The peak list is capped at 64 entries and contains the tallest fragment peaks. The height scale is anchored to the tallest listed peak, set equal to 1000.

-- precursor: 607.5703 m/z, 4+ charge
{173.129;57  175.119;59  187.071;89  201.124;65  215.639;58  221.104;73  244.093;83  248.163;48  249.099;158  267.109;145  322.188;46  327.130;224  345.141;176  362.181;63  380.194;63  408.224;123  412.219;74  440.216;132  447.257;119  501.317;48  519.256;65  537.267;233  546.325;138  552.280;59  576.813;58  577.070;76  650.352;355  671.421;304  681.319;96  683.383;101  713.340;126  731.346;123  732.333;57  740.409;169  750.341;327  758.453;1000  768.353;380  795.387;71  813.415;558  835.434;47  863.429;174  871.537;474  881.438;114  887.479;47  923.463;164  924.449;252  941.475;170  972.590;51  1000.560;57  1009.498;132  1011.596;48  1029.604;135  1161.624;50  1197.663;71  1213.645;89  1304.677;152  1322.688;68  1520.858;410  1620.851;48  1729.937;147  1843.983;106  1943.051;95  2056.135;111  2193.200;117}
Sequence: EHLVDHAPLM[+57.0215]LNLFGHVAQTK
Confidence in the match: 70%
Other possibilities: none of these [30%]
Peaks accounted for: 248.16 y2; 249.10 b2-H2O; 267.11 b2; 362.18 b3-H2O; 380.19 b3; 447.26 y4; 546.33 y5; 650.35 y17+++; 683.38 y6; 713.34 b6-H2O; 731.35 b6; 740.41 y7; 835.43 b14-H2O++; 881.44 b8-H2O; 887.48 y8; 941.48 b16++; 1000.56 y9

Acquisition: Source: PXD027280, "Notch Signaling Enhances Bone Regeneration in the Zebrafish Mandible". Origin (species): Danio rerio. Proteins were cut into peptides with trypsin. MS/MS acquired on Q Exactive HF. Note that fragments of known charge are reported as if singly charged.